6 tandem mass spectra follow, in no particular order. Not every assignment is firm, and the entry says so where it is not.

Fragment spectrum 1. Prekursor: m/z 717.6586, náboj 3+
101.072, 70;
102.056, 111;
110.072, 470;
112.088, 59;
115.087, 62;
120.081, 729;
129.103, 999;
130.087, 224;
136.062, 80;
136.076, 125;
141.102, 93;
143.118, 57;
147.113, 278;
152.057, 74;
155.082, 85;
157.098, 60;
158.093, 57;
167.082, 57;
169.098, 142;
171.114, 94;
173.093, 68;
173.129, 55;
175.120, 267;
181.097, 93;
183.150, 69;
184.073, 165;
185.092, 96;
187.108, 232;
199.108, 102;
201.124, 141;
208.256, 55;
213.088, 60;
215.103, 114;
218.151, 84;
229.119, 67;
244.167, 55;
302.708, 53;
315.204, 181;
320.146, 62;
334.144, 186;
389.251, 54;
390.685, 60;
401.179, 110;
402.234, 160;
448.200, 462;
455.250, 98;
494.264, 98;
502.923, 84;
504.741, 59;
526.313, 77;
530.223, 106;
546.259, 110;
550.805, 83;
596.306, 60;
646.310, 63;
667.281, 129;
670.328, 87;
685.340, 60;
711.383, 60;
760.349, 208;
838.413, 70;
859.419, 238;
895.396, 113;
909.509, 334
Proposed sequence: TS[Phospho]GEHSKEDIKVNEDSPAK, about even; else TSGEHS[Phospho]KEDIKVNEDSPAK, less likely; else T[Phospho]SGEHSKEDIKVNEDSPAK, less likely
The fragments leave the site open.
Protein's organism: Neurospora crassa
What each peak is for the first candidate: 147.113: y1, 218.151: y2, 315.204: y3, 402.234: y4, 646.310: y6, 760.349: y7, 859.419: y8, 494.264: y9²⁺, 550.805: y10²⁺, 129.103: y1-H2O, 130.087: y1-NH3, 201.124: y2-NH3, 102.056: E immonium, 110.072: H immonium

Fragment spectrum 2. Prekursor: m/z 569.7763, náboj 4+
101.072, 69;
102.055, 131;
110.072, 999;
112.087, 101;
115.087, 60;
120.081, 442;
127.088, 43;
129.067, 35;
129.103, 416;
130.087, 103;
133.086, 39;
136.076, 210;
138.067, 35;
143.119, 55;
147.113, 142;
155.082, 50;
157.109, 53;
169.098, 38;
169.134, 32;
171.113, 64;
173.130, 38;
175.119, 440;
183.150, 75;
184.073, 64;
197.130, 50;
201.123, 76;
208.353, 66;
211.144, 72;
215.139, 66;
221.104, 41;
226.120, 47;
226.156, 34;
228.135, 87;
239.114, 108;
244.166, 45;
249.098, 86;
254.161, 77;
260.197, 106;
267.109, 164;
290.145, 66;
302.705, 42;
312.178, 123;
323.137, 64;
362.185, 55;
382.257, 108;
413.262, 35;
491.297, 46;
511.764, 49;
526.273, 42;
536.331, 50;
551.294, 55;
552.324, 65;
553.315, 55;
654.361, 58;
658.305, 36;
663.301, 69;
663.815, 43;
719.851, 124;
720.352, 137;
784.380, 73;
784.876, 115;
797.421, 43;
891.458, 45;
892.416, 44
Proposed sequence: RPKT[Phospho]APSSSQHQGPGAFSDLK, less likely; else RPKTAPS[Phospho]SSQHQGPGAFSDLK, less likely; else RPKTAPSSS[Phospho]QHQGPGAFSDLK, less likely; else RPKTAPSS[Phospho]SQHQGPGAFSDLK, less likely
The fragments leave the site open.
Protein's organism: Neurospora crassa
What each peak is for the first candidate: 147.113: y1, 260.197: y2, 891.458: y9, 254.161: b2, 382.257: b3, 129.103: y1-H2O, 130.087: y1-NH3, 720.352: y7-NH3, 536.331: b5-H3PO4, 226.120: internal PGA, 101.072: Q immonium, 110.072: H immonium, 112.087: R-NH3 immonium, 120.081: F immonium

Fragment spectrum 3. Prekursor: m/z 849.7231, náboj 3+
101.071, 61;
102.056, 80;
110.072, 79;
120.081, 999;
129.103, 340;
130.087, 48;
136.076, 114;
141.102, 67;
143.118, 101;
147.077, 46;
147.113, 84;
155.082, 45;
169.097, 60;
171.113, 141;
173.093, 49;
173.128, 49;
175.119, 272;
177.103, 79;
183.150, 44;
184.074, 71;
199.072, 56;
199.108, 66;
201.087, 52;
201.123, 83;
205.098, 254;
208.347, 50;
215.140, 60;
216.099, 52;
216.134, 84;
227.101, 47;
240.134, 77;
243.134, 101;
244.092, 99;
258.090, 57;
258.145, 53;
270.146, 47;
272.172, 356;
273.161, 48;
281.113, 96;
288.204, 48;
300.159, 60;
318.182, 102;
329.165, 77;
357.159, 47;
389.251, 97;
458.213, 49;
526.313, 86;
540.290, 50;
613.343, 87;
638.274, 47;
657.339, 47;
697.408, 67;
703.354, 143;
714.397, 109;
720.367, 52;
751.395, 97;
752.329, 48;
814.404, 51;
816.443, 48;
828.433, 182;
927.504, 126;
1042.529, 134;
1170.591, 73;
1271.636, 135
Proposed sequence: SKTPTLDNNLFGDDDIYNAT[Phospho]PR, highly likely
Modifications: phosphorylation on T20
Monoisotopic mass: 2546.1326 Da
Precursor mass error: +5.8 ppm
Protein's organism: Neurospora crassa
Order not fixed by the main ion series: S1-K2, T3-T5, L6-T20
What each peak is: 175.119: y1, 272.172: y2, 216.134: b2, 258.145: b5²⁺, 540.290: y5-H3PO4, 703.354: y6-H3PO4, 816.443: y7-H3PO4, 199.108: b2-NH3, 300.159: b3-NH3, 1271.636: b12-NH3, 120.081: F immonium, 136.076: Y immonium
Further peaks fit a co-eluting peptide: FGLES[Phospho]SSLGMSVTQDVNTSHTLR, 3+, precursor 849.39. Ions: 205.098: b2, 288.204: y2, 318.182: b3, 389.251: y3, 526.313: y4, 613.343: y5, 828.433: y7, 927.504: y8, 1042.529: y9, 1170.591: y10

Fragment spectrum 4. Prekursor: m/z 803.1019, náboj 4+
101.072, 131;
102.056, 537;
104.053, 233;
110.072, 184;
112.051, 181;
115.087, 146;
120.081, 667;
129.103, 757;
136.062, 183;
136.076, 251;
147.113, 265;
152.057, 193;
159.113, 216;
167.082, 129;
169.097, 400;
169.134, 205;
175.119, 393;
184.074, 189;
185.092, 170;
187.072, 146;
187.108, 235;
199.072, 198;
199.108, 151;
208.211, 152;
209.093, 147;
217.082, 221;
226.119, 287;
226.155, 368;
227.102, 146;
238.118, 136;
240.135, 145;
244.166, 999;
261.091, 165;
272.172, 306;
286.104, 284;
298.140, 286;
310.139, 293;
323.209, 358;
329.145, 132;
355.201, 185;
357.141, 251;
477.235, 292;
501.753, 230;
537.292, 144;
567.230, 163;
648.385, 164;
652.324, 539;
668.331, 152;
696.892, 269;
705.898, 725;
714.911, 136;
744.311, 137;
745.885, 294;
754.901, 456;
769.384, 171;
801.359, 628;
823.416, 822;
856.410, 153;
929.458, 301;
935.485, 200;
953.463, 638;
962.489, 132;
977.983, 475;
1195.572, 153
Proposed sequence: VSEPPKPVETGEMEPQS[Phospho]DDDAGGFEKEPK, about even
What each peak is: 147.113: y1, 244.166: y2, 962.489: y9, 567.230: y15³⁺, 187.108: b2, 129.103: y1-H2O, 226.155: y2-H2O, 355.201: y3-H2O, 801.359: y15-H3PO4²⁺, 169.097: b2-H2O, 298.140: b3-H2O, 159.113: a2, 323.209: internal PPK, 101.072: Q immonium, 102.056: E immonium, 104.053: M immonium, 120.081: F immonium

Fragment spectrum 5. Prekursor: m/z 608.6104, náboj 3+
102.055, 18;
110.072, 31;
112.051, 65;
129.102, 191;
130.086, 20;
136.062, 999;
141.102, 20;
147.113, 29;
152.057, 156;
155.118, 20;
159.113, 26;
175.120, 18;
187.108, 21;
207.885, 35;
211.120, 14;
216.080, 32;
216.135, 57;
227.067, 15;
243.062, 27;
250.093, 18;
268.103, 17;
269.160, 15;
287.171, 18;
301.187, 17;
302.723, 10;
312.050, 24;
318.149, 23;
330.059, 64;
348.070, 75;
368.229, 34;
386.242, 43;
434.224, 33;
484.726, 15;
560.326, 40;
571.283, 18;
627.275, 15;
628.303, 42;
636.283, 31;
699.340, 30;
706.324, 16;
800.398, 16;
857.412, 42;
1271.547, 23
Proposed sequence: VSKAPS[Phospho]TSEGTAGHGTEK, about even; else VSKAPSTS[Phospho]EGTAGHGTEK, less likely; else VSKAPST[Phospho]SEGTAGHGTEK, less likely
The fragments leave the site open.
Protein's organism: Neurospora crassa
What each peak is for the first candidate: 147.113: y1, 434.224: y4, 571.283: y5, 628.303: y6, 699.340: y7, 800.398: y8, 857.412: y9, 187.108: b2, 386.242: b4, 627.275: b13²⁺, 129.102: y1-H2O, 130.086: y1-NH3, 484.726: y10-H2O²⁺, 706.324: y15-H3PO4²⁺, 368.229: b4-H2O, 159.113: a2, 102.055: E immonium, 110.072: H immonium

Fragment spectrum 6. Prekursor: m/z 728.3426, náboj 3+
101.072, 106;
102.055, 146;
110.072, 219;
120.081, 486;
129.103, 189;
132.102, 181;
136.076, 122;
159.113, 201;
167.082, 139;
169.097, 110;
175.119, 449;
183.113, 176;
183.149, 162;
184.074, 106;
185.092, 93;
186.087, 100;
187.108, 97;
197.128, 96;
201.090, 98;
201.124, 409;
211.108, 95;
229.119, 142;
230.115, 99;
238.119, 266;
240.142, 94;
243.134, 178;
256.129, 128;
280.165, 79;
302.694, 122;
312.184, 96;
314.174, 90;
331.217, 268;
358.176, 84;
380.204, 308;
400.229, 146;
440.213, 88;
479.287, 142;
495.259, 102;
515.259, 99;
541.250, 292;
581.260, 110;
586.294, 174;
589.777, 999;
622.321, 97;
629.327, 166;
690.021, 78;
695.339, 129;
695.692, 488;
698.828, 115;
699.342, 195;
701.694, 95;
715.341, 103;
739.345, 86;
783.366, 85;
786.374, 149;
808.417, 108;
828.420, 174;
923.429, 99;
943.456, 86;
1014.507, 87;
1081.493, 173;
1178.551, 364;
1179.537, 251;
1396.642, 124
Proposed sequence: SVS[Phospho]PAAAELVPPSNGNYHHR, highly likely; else S[Phospho]VSPAAAELVPPSNGNYHHR, less likely
The fragments leave the site open.
Modifications: phosphorylation on S3
Monoisotopic mass: 2181.9957 Da
Precursor mass error: +4.7 ppm
Protein's organism: Neurospora crassa
Order not fixed by the main ion series: S1-V2, S3-V10, P12-N14, G15-H19
What each peak is for the first candidate: 175.119: y1, 783.366: y6, 1081.493: y9, 541.250: y9²⁺, 1178.551: y10, 589.777: y10²⁺, 187.108: b2, 581.260: y10-NH3²⁺, 169.097: b2-H2O, 256.129: b3-H3PO4, 495.259: b6-H3PO4, 695.339: b8-H3PO4, 808.417: b9-H3PO4, 159.113: a2, 314.174: internal AEL, 440.213: internal PAAAE, 102.055: E immonium, 110.072: H immonium, 136.076: Y immonium

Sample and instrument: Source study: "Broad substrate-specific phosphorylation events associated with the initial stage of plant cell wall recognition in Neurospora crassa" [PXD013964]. The sample was sourced from Neurospora crassa. The protease used was trypsin. Data were collected on Q Exactive.